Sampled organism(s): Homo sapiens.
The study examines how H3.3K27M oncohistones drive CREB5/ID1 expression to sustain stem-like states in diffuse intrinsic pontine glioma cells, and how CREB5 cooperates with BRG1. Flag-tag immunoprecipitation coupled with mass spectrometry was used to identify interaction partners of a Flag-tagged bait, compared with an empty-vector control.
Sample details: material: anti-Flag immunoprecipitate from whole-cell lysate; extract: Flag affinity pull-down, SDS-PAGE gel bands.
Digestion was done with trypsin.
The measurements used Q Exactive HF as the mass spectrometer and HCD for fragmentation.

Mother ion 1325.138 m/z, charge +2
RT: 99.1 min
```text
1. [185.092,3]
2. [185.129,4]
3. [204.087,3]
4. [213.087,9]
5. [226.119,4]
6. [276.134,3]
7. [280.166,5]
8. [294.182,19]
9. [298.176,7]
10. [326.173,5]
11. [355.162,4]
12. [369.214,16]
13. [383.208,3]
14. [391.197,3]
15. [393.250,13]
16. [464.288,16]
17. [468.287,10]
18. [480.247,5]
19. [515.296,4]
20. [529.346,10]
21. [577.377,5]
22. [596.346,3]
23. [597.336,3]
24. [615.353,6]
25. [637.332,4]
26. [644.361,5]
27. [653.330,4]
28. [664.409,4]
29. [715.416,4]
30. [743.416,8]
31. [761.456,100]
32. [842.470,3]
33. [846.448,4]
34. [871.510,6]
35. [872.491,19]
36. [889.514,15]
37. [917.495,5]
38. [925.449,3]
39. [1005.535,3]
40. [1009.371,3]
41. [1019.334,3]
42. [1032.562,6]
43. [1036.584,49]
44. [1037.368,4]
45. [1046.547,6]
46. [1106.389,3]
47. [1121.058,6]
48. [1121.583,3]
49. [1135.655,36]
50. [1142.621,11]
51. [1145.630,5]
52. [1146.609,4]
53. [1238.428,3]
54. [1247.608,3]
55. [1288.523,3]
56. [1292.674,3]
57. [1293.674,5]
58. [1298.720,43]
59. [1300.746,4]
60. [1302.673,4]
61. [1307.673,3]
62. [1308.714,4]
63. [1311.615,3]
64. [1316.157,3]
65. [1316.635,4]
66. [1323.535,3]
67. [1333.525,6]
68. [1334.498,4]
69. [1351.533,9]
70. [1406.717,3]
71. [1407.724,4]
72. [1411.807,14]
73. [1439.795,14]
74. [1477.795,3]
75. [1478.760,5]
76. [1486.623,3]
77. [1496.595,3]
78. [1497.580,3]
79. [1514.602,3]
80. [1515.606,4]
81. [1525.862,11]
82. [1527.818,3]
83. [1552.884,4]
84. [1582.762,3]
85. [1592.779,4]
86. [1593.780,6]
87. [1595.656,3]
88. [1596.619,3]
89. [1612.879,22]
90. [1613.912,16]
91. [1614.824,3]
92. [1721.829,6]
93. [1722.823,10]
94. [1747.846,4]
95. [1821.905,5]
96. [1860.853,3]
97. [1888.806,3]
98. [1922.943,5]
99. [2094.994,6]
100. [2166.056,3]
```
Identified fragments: [(529.346, "y5"), (644.361, "y6"), (715.416, "y7"), (846.448, "y8"), (917.495, "y9"), (1046.547, "y10"), (1145.630, "y11"), (1292.674, "y12"), (1407.724, "y13"), (1478.760, "y14"), (1593.780, "y15"), (1722.823, "y16"), (1821.905, "y17"), (1922.943, "y18"), (2094.994, "y20"), (2166.056, "y21"), (185.129, "b2"), (1316.157, "precursor-18^2"), (1316.635, "precursor-17^2"), (1293.674, "y12 isotope")]
Sequences that fit: {"LALADAGDTVEDAN(+0.98)FVEAMADAGILR": "60%"}